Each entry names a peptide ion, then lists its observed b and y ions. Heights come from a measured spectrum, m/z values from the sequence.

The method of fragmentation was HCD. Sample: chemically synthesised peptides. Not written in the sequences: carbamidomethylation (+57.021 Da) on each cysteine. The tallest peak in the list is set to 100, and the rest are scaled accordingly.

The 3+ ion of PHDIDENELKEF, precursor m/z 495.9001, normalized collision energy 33
166.086 <100%> = y1
235.119 <45%> = b2
268.658 <2%> = y4(2+)
289.632 <24%> = b5(2+)
295.129 <6%> = y2
350.146 <49%> = b3
354.153 <5%> = b6(2+)
390.200 <3%> = y6(2+)
411.175 <3%> = b7(2+)
423.224 <50%> = y3
463.230 <29%> = b4
475.696 <2%> = b8(2+)
536.308 <37%> = y4
578.257 <64%> = b5
665.350 <15%> = y5
707.299 <24%> = b6
779.393 <8%> = y6
821.342 <17%> = b7
950.385 <6%> = b8
1063.469 <3%> = b9

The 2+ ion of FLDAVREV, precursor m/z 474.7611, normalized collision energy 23
261.160 <26%> = b2
376.187 <8%> = b3
401.227 <2%> = y7(2+)
403.230 <5%> = y3
447.224 <2%> = b4
502.298 <8%> = y4
573.336 <14%> = y5
688.362 <100%> = y6
801.446 <10%> = y7

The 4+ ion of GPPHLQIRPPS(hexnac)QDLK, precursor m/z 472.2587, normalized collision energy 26
147.113 <4%> = y1
155.081 <15%> = b2
260.197 <27%> = y2
389.193 <2%> = b4
450.264 <1%> = b8(2+)
545.634 <7%> = y12(3+)
577.984 <100%> = y13(3+)
610.335 <2%> = y14(3+)
628.846 <2%> = y9(2+)
692.373 <1%> = b11(2+)
692.875 <3%> = y10(2+)
749.417 <8%> = y11(2+)